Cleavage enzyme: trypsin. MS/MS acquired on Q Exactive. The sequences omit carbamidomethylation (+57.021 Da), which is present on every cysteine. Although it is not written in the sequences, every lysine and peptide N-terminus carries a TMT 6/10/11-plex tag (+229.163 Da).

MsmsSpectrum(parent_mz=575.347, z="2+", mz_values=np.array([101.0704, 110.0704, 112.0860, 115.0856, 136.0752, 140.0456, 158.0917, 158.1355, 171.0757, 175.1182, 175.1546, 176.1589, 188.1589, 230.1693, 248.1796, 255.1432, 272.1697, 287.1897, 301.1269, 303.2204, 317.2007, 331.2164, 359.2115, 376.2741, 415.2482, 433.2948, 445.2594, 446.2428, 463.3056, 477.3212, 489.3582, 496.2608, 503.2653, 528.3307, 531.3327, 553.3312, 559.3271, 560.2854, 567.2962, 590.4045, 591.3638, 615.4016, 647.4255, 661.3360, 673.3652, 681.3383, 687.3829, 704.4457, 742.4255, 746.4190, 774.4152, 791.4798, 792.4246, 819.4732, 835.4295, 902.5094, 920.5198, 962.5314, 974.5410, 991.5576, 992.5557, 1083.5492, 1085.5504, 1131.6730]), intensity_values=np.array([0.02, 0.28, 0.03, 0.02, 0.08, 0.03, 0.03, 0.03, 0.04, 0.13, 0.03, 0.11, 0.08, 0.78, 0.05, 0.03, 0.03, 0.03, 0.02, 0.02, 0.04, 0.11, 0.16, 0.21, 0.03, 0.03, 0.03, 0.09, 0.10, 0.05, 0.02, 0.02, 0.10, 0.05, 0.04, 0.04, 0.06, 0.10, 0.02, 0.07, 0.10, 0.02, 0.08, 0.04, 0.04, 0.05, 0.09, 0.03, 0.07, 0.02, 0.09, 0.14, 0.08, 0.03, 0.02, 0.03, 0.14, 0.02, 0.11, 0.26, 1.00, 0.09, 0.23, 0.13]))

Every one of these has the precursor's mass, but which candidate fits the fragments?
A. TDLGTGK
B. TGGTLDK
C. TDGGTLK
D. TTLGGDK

(C)

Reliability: almost certain
Peak identities: intact tag = 230.1693, a1 = 303.2204, b1 = 331.2164, y1 = 376.2741, b2 = 446.2428, y2 = 489.3582, b3 = 503.2653, b4 = 560.2854, y3 = 590.4045, y4 = 647.4255, b5 = 661.3360, y5 = 704.4457, a6 = 746.4190, b6 = 774.4152, y6 = 819.4732